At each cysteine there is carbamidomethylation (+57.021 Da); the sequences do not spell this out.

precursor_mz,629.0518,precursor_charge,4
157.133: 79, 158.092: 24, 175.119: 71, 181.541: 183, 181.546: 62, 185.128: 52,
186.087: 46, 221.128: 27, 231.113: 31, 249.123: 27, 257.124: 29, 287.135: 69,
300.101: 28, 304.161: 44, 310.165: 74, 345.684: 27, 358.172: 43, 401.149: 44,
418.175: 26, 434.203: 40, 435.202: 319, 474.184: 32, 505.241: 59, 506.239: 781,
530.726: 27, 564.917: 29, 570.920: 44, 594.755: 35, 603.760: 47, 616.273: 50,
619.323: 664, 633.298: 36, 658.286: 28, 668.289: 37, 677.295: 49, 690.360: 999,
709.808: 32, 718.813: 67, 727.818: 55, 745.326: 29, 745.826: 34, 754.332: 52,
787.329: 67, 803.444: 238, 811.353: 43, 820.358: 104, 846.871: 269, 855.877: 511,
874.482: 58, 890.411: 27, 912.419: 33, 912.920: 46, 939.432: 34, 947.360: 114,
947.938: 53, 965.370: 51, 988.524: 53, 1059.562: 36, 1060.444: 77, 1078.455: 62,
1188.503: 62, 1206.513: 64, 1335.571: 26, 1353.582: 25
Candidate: EGMTKEECLQFTANALALAMER - high, 99%
Chemical formula: C105H173N29O36S3
Theoretical neutral mass: 2512.1760 Da
Precursor mass error: +0.8 ppm
Share of listed intensity explained: 91%
Bonds covered: 14 of 21
From protein: Proteasome subunit beta type-6 (PSMB6, P28072)
Organism: Homo sapiens
Identified fragments:
- AL-CO internal, 157.133
- y(1)-NH3, 158.092
- y(1), 175.119
- AL internal, 185.128
- AN internal, 186.087
- FT-CO internal, 221.128
- FT-H2O internal, 231.113
- FT internal, 249.123
- ANA internal, 257.124
- y(2)-NH3, 287.135
- b(3)-H2O, 300.101
- y(2), 304.161
- y(5)(2+), 310.165
- y(6)(2+), 345.684
- TANA internal, 358.172
- b(4)-H2O, 401.149
- y(3)-NH3, 418.175
- FTAN internal, 434.203
- y(3), 435.202
- b(8)-H2O(2+), 474.184
- y(4), 506.239
- b(9)-H2O(2+), 530.726
- b(10)-H2O(2+), 594.755
- b(10)(2+), 603.760
- y(5), 619.323
- b(6)-H2O, 658.286
- b(11)-H2O(2+), 668.289
- b(11)(2+), 677.295
- y(6), 690.360
- b(12)-H2O(2+), 718.813
- b(12)(2+), 727.818
- b(13)-H2O(2+), 754.332
- b(7)-H2O, 787.329
- y(7), 803.444
- b(14)-H2O(2+), 811.353
- b(14)(2+), 820.358
- b(15)-H2O(2+), 846.871
- b(15)(2+), 855.877
- y(8), 874.482
- b(16)(2+), 912.419
- b(16)(2+) M+1, 912.920
- b(17)-NH3(2+), 939.432
- b(8)-H2O, 947.360
- b(17)(2+), 947.938
- b(8), 965.370
- y(9), 988.524
- y(10), 1059.562
- b(9)-H2O, 1060.444
- b(9), 1078.455
- b(10)-H2O, 1188.503
- b(10), 1206.513
- b(11)-H2O, 1335.571
- b(11), 1353.582

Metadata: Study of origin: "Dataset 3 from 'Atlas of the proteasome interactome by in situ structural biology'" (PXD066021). Biological source: Homo sapiens. SDA in situ photo-crosslinking, streptavidin pulldown of RPN11-tagged proteasomes, TEV elution, digestion, peptide SEC then SCX fractionation, Orbitrap Eclipse with FAIMS and BoxCar acquisition. Sample conditions: strain: HCT116; material: cells; genotype: RPN11 biotin-TEV tagged knock-in; treatment: in situ SDA UV crosslinking. Cleaved with trypsin. Acquisition was done on Orbitrap Eclipse.